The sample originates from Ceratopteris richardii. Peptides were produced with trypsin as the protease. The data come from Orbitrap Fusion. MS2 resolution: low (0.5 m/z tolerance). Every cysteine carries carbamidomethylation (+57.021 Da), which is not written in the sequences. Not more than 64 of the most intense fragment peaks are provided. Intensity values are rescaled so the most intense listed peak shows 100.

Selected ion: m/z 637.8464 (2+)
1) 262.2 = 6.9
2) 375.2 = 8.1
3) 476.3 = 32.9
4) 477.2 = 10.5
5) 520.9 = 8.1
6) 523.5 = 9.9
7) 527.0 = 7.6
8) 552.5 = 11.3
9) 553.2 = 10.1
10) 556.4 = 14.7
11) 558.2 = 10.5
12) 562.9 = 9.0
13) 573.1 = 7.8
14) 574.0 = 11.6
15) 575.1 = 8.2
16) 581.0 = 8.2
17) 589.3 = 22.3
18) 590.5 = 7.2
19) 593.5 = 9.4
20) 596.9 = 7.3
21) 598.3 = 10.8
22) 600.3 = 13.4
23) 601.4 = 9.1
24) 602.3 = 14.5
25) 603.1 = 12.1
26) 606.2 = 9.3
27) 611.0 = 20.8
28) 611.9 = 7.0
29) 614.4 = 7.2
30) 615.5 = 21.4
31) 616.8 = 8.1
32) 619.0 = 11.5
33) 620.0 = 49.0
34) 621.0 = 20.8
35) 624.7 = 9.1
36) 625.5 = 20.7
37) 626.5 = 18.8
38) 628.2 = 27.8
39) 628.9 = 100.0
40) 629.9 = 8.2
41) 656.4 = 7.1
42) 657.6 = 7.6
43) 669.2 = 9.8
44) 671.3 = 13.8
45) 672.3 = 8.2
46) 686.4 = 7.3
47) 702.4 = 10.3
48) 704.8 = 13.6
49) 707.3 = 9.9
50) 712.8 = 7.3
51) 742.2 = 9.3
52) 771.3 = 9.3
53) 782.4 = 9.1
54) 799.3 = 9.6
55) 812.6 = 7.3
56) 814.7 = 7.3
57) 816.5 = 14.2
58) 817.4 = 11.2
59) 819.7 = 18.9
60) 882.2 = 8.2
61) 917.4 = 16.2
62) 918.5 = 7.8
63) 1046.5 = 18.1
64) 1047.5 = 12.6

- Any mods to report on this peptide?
  The answer is no.

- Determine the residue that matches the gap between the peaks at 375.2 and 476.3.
  The residue matching the gap of 101.1 is threonine (T), residue mass 101.0.

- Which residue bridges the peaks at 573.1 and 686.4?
  Observed 113.3, residue mass 113.1, matched to leucine or isoleucine (L/I).

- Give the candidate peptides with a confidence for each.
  {"LDETNLLTIDK": "99%"}

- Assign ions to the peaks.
  262.2 y2
375.2 y3
476.3 y4
477.2 y4 isotope
573.1 b5
589.3 y5
628.9 p-H2O++
686.4 b6
702.4 y6
782.4 b7-NH3
799.3 b7
816.5 y7
917.4 y8
918.5 y8 isotope
1046.5 y9
1047.5 y9 isotope

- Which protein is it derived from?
  DUF3598 domain-containing protein (KP509_03G040100, A0A8T2UZ78), residues 127 to 137.

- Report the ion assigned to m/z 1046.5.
  m/z 1046.5 is identified as y9, representing the last 9 residues (ETNLLTIDK), charge 1+.

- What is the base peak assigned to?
  m/z 628.9 is identified as p-H2O++, representing the whole peptide after loss of water.